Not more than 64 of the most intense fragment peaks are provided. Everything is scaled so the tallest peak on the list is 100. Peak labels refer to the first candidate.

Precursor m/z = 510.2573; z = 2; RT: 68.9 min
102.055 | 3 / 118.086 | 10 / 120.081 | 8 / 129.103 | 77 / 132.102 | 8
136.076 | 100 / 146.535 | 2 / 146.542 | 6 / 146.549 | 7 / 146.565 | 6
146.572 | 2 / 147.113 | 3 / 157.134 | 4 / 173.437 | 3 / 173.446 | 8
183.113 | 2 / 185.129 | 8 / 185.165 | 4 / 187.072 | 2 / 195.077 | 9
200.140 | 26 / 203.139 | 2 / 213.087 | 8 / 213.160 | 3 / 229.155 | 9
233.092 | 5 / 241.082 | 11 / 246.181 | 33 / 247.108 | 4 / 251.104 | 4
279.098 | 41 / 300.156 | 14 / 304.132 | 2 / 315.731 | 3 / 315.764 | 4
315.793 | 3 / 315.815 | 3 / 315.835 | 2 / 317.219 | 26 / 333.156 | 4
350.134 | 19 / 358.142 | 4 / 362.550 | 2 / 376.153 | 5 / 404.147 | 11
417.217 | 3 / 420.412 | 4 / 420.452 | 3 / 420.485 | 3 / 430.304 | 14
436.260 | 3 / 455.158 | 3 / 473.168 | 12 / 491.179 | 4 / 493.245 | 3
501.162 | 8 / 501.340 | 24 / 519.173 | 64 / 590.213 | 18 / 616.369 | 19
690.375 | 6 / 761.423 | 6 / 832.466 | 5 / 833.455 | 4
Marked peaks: 118.09 = y1; 246.18 = y2; 317.22 = y3; 430.30 = y4; 501.34 = y5; 616.37 = y6; 241.08 = b2; 404.15 = b3; 519.17 = b4; 590.21 = b5; 229.16 = y2-NH3; 761.42 = y7-H2O; 501.16 = b4-H2O; 213.09 = a2; 376.15 = a3; 491.18 = a4; 157.13 = int. AL-CO; 185.13 = int. AL; 187.07 = int. DA; 200.14 = int. AK; 251.10 = int. YD-CO; 279.10 = int. YD; 300.16 = int. DAL; 350.13 = int. YDA; 102.06 = Imm-E; 136.08 = Imm-Y
Match: [Gln->pyro-Glu]-QEYDALAKV (almost certain, 99%)
Molecular formula: C46H70N10O16
Theoretical neutral mass: 1018.4971 Da
Bonds covered: 7 of 8
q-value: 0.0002
Residues whose order the peaks leave open: Q1-E2

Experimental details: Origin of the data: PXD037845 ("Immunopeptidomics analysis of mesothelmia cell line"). Taxon: Homo sapiens. Measurement was carried out with no protease digestion. Run on Orbitrap Fusion.